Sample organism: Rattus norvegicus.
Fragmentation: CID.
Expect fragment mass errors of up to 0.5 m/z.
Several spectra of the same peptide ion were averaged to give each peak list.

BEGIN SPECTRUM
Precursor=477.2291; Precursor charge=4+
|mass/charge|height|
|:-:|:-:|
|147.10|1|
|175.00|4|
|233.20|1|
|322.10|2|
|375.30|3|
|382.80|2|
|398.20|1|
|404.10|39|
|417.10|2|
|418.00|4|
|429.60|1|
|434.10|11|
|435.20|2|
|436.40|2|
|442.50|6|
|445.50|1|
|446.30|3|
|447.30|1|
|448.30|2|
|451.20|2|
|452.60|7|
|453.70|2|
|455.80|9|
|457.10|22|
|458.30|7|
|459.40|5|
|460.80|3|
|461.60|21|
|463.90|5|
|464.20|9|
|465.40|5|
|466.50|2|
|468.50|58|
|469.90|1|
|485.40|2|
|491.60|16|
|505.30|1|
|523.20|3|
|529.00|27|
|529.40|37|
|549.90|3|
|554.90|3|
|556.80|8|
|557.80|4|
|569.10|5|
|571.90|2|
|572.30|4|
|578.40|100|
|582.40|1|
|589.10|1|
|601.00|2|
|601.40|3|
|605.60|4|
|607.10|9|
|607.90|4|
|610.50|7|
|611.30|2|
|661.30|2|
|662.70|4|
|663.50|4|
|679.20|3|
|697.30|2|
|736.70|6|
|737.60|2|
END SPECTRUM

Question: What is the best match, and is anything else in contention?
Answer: SSM(ox)LFDTM(ox)QHHLALSR (confidence 0.99)

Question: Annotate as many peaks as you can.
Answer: 322.10 b3, 375.30 y3, 404.10 y10^3, 446.30 y4, 464.20 b8-H2O^2, 491.60 y12^3, 529.40 y13^3, 554.90 y9^2, 578.40 y14^3 or b15^3, 607.10 y15^3